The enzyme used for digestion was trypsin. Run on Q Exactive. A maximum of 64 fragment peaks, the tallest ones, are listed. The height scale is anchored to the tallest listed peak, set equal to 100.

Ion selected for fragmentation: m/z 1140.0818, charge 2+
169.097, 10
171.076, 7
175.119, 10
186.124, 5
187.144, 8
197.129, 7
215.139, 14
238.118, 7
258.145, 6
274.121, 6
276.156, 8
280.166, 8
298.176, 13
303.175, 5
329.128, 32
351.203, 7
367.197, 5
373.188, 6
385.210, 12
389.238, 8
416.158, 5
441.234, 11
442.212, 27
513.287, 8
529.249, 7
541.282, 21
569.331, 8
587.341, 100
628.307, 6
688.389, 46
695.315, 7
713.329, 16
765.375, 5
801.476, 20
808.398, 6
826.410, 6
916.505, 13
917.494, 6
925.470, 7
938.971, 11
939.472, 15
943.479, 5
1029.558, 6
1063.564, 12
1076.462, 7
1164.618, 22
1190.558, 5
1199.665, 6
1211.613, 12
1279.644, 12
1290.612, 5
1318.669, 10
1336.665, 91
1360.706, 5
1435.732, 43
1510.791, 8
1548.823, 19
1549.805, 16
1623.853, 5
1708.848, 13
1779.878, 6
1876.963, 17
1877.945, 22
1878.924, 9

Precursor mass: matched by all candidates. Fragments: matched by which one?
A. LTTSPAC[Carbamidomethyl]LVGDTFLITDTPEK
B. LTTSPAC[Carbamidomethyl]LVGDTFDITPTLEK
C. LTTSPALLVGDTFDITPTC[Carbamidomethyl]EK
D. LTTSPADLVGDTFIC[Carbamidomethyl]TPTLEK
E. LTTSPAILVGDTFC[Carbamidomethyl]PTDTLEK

B, sequence LTTSPAC[Carbamidomethyl]LVGDTFDITPTLEK. For the b and y ions, the match counts are 14 for A, 18 for B, 6 for C, 10 for D and 7 for E.

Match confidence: very strong, 99%
Peak annotations: 276.156 (y2) | 389.238 (y3) | 587.341 (y5) | 688.389 (y6) | 801.476 (y7) | 916.505 (y8) | 1063.564 (y9) | 1164.618 (y10) | 1279.644 (y11) | 1336.665 (y12) | 1435.732 (y13) | 1548.823 (y14) | 1708.848 (y15) | 1779.878 (y16) | 1876.963 (y17) | 938.971 (y17^2) | 215.139 (b2) | 943.479 (b9) | 258.145 (y2-H2O) | 569.331 (y5-H2O) | 1318.669 (y12-H2O) | 197.129 (b2-H2O) | 298.176 (b3-H2O) | 385.210 (b4-H2O) | 713.329 (b7-H2O) | 826.410 (b8-H2O) | 925.470 (b9-H2O) | 187.144 (a2) | 169.097 (int PA) | 274.121 (int C[Carbamidomethyl]L) | 329.128 (int PAC[Carbamidomethyl]) | 373.188 (int C[Carbamidomethyl]LV) | 416.158 (int SPAC[Carbamidomethyl]) | 441.234 (int PTLE) | 442.212 (int PAC[Carbamidomethyl]L) | 541.282 (int PAC[Carbamidomethyl]LV) | 939.472 (y17^2+i)